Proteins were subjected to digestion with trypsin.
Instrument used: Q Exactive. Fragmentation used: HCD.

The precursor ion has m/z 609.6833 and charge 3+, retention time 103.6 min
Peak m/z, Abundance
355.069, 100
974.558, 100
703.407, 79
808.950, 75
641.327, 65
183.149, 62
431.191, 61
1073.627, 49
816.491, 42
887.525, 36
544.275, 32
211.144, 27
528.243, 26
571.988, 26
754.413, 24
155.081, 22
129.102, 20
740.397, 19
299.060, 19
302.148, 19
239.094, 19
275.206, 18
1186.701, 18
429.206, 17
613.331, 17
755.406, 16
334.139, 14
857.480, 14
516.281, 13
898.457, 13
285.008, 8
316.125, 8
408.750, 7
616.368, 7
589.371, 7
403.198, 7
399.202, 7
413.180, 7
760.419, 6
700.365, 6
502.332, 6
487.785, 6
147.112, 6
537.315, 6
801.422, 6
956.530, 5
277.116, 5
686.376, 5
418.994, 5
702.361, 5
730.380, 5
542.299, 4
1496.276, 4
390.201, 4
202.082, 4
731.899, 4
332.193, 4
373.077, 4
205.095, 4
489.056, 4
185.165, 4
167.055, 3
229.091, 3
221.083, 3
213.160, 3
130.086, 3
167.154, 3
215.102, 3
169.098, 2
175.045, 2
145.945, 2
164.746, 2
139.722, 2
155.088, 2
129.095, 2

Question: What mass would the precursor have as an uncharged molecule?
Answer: 1826.028 Da; that is (m/z − 1.00728) times 3.

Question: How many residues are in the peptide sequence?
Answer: 17 amino acid residues.

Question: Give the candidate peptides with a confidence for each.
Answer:
* LPPGFEIVSALSNNLKK (0.99)

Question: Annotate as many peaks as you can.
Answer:
y1: 147.112
y2: 275.206
y4: 502.332
y5: 616.368
y6: 703.407
y7: 816.491
y7^2: 408.750
y8: 887.525
y9: 974.558
y9^2: 487.785
y10: 1073.627
y10^2: 537.315
y11: 1186.701
y14^2: 760.419
y15^2: 808.950
y16^2: 857.480
y16^3: 571.988
b2: 211.144
b6: 641.327
b7: 754.413
y1-H2O: 129.102
y1-NH3: 130.086
y6-NH3: 686.376
a2: 183.149
a6: 613.331
internal-PG: 155.081
internal-IV-CO: 185.165
internal-SN: 202.082
internal-GF: 205.095
internal-IV: 213.160
internal-NN: 229.091
internal-FE: 277.116
internal-PGF: 302.148
internal-SNN: 316.125
internal-GFE: 334.139
internal-FEI: 390.201
internal-PPGF: 399.202
internal-LSNN: 429.206
internal-PGFE: 431.191
internal-PPGFE: 528.243
internal-PGFEI: 544.275